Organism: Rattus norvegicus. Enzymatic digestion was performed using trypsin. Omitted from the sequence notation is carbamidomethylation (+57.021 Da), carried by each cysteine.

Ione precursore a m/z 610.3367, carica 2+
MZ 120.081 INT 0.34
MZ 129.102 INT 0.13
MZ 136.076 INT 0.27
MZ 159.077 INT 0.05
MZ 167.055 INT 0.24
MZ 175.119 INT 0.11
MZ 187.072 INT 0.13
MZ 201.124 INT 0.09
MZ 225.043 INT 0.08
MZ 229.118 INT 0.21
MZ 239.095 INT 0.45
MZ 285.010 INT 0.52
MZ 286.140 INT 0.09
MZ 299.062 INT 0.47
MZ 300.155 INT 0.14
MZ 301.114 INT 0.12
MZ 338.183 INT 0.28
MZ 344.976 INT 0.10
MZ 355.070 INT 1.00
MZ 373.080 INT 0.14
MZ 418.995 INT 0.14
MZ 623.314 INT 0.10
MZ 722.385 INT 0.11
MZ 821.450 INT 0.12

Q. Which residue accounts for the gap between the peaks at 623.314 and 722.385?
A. Gap 99.071: valine (V), residue mass 99.068.

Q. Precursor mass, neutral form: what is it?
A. Using (m/z − 1.00728) × 2, the mass is 1218.659 Da.

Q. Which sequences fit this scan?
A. LDAVVVGIDYR (prob. 0.85); LDAVVVGLDYR (prob. 0.10)

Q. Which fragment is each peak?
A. {"y1": 175.12, "y2": 338.18, "y5": 623.31, "y6": 722.39, "y7": 821.45, "b2": 229.12, "b3": 300.16, "a2": 201.12, "int DAV": 286.14, "immonium Y": 136.08}

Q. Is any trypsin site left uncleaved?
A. Count: 0.

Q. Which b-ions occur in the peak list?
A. b2 and b3.

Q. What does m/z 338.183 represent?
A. m/z 338.183 is labelled y2, which refers to the last 2 residues (YR), charge 1+.

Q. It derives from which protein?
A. AADACL2 family member 2 like 1 (Aadacl2fm2l1, D4A8F5), residues 136 to 146; the same sequence is also encoded elsewhere (other genes: 1).